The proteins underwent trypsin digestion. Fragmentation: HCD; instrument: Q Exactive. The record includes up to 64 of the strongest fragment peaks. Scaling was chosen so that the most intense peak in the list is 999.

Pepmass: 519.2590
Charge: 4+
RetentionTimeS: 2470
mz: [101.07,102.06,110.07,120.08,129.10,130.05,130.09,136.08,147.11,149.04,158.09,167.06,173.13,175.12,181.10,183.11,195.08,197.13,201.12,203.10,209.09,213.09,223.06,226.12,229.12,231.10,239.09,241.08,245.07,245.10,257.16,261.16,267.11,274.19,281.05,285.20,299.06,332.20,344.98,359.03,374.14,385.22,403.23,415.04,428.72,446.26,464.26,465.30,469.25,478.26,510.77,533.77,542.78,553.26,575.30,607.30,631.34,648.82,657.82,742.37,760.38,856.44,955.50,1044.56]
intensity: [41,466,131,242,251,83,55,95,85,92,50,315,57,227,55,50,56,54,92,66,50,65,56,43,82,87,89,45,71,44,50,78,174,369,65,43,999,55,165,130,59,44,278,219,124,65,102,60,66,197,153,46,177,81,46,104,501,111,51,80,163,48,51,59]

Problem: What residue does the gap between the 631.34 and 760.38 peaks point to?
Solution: Observed 129.04, residue mass 129.04, matched to glutamate (E).

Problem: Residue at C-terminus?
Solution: R = arginine.

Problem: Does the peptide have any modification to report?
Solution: Yes, the peptide bears oxidation on M6.

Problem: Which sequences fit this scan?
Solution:
- RKPTPM(ox)EVEETELDEVR	0.99

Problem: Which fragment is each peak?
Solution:
* 175.12 = y1
* 274.19 = y2
* 403.23 = y3
* 631.34 = y5
* 760.38 = y6
* 285.20 = b2
* 856.44 = b7
* 428.72 = b7^2+
* 955.50 = b8
* 478.26 = b8^2+
* 542.78 = b9^2+
* 607.30 = b10^2+
* 657.82 = b11^2+
* 158.09 = y1-NH3
* 257.16 = y2-NH3
* 385.22 = y3-H2O
* 742.37 = y6-H2O
* 469.25 = b8-H2O^2+
* 533.77 = b9-H2O^2+
* 648.82 = b11-H2O^2+
* 374.14 = int PM(ox)E
* 102.06 = imm E

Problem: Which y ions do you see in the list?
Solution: y1, y2, y3, y5 and y6.

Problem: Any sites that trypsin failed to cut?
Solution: Total missed: 1 (after R1).

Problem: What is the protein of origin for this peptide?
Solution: CG6997 (CG6997, Q5IFB6), residues 12 to 28.